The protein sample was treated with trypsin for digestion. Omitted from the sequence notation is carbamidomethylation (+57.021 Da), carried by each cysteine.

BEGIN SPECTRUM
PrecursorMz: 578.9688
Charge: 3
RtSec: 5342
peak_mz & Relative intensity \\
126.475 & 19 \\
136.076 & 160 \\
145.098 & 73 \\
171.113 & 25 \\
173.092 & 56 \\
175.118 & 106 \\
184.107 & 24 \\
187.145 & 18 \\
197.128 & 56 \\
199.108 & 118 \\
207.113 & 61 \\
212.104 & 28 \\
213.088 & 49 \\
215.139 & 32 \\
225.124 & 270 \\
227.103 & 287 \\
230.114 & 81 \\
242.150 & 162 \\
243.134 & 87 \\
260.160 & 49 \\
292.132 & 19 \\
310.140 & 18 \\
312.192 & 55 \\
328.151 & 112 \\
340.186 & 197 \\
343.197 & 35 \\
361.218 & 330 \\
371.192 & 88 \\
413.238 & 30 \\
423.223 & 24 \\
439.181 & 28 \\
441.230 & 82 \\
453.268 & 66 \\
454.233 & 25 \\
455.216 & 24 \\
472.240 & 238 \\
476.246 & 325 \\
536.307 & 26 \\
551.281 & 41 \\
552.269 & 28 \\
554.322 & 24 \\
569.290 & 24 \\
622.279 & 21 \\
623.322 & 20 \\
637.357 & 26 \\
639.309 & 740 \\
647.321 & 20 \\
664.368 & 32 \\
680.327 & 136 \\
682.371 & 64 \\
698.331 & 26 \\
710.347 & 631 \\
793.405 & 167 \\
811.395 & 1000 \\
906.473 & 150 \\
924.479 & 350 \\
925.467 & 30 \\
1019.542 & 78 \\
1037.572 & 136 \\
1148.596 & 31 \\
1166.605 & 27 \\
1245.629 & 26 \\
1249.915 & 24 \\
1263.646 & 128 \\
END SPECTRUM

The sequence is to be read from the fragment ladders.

The precursor sits at m/z 578.9688 with charge 3+, so the neutral mass is 1733.885 Da.

Starting from water plus a proton (19.018), the y series reads from the C-terminus:
y1 175.118: +156.100 = R
y3 361.218: +186.100 = a gap consistent with S + V
y4 476.246: +115.028 = D
y5 639.309: +163.063 = Y
y6 710.347: +71.038 = A
y7 811.395: +101.048 = T
y8 924.479: +113.084 = L/I
y9 1037.572: +113.093 = L/I
y10 1166.605: +129.033 = E
y11 1263.646: +97.041 = P
How far from the last y ion to MH+? 471.25 = a stretch of undetermined residues

b ions in order from the N-terminus, measured from a proton (1.007):
b2 243.134: +242.127 = a gap consistent with E + L/I, or K + N
b3 371.192: +128.058 = Q
b4 472.240: +101.048 = T
b5 569.290: +97.050 = P
b6 698.331: +129.041 = E

Putting the steps together: [gap 242.127]QTPELLTAYD[gap 186.100]R. This is not a full sequence. L stands for leucine or isoleucine, which have the same mass.

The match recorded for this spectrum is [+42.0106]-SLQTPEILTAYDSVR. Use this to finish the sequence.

242.127: [+42.0106]-SL, 242.127 by calculation
186.100: SV, 186.100 by calculation
The whole peptide comes to 1733.884 Da, against 1733.885 measured.

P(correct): 99%
Annotation: y1 at 175.118, y3 at 361.218, y4 at 476.246, y5 at 639.309, y6 at 710.347, y7 at 811.395, y8 at 924.479, y9 at 1037.572, y10 at 1166.605, y11 at 1263.646, b2 at 243.134, b3 at 371.192, b4 at 472.240, b5 at 569.290, b6 at 698.331, y4-NH3^2 at 230.114, y5-NH3 at 622.279, y8-H2O at 906.473, y9-H2O at 1019.542, y10-H2O at 1148.596, y11-H2O^2 at 623.322, b2-H2O at 225.124, b4-H2O at 454.233, b4-NH3 at 455.216, b5-H2O at 551.281, b5-NH3 at 552.269, b6-H2O at 680.327, b7-H2O at 793.405, a2 at 215.139, a3 at 343.197, internal TA-CO at 145.098, internal TP-CO at 171.113, internal TA at 173.092, internal TP at 199.108, internal PE at 227.103, internal LQ at 242.150, internal TPE-H2O at 310.140, internal TPE at 328.151, internal PEI at 340.186, internal PEIL at 453.268, internal PEILT at 554.322, immonium Y at 136.076